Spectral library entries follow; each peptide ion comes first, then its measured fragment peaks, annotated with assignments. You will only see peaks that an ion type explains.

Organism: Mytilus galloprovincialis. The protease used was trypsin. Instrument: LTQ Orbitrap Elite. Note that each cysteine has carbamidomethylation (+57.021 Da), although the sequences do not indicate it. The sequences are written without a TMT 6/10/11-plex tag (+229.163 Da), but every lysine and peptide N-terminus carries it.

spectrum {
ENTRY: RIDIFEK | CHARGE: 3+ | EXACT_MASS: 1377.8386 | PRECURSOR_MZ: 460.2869
m/z	Abundance	Ion
102.055	21	immonium E
112.087	11	immonium R-NH3
120.081	332	immonium F
201.124	17	int. ID-CO
229.119	13	int. ID
230.171	198	whole tag
376.276	216	y1
386.272	154	b1
437.770	20	b5++
471.360	61	a2
482.329	84	b2-NH3
487.309	45	y2-H2O
499.356	14	b2
505.319	298	y2
597.357	517	b3-NH3
614.383	999	b3
652.388	233	y3
710.441	95	b4-NH3
727.466	65	b4
765.473	103	y4
846.539	133	a5
857.509	33	b5-NH3
874.533	17	b5
880.494	24	y5
975.586	62	a6
1003.569	74	b6
1378.845	69	prec
}
Chance of being right: 0.99

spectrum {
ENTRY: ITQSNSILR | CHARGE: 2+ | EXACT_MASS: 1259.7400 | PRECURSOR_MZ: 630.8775
m/z	Abundance	Ion
101.071	18	immonium Q
112.087	20	immonium R-NH3
158.092	90	y1-NH3
175.119	465	y1
230.170	999	whole tag
271.104	36	int. SNS-H2O
271.176	114	y2-NH3
288.203	69	y2
289.114	56	int. SNS
315.259	226	a1
317.145	37	int. TQS
330.141	17	int. QSN
343.254	216	b1
401.287	34	y3
426.290	21	b2-H2O
444.301	102	b2
488.316	33	y4
544.363	26	a3
572.361	160	b3
585.337	39	y5-NH3
602.358	32	y5
622.363	20	prec-NH3++
641.381	50	b4-H2O
659.392	157	b4
689.394	75	y6
756.406	25	b5-NH3
773.435	230	b5
800.423	39	y7-NH3
817.452	91	y7
832.474	119	a6
842.458	65	b6-H2O
843.449	22	b6-NH3
860.467	288	b6
900.488	18	y8-H2O
918.500	271	y8
1260.751	160	prec
}
Chance of being right: 0.99